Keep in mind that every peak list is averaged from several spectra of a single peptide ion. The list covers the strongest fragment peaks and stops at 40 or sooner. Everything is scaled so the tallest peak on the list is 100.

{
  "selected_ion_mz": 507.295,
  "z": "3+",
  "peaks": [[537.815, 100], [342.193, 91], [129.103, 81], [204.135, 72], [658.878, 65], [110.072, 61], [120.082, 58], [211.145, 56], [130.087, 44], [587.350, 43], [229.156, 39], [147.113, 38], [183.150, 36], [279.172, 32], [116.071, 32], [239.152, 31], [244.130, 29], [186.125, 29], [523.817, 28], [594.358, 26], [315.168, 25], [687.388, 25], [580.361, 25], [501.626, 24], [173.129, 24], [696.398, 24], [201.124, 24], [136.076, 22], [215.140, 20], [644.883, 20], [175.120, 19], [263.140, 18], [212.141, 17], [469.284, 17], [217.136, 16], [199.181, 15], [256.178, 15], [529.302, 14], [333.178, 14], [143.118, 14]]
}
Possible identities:
1) VRPVRDTLHLEGK (prob. 0.99)
Monoisotopic mass: 1518.8631 Da | Cleavages seen: 6 of 12 | Organism: Escherichia coli
Fragment ions: 110.07 -> imm H; 120.08 -> b2-NH3²⁺; 129.10 -> y1-H2O; 130.09 -> y1-NH3; 147.11 -> y1; 186.13 -> y2-H2O; 204.14 -> y2; 215.14 -> int TL; 239.15 -> b2-NH3; 256.18 -> b2; 315.17 -> y3-H2O; 333.18 -> y3; 469.28 -> b8²⁺; 501.63 -> p-NH3³⁺; 529.30 -> b9-NH3²⁺; 537.82 -> b9²⁺; 594.36 -> b10²⁺; 658.88 -> b11²⁺; 687.39 -> b12²⁺

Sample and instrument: Sample from Escherichia coli. Fragmentation: HCD.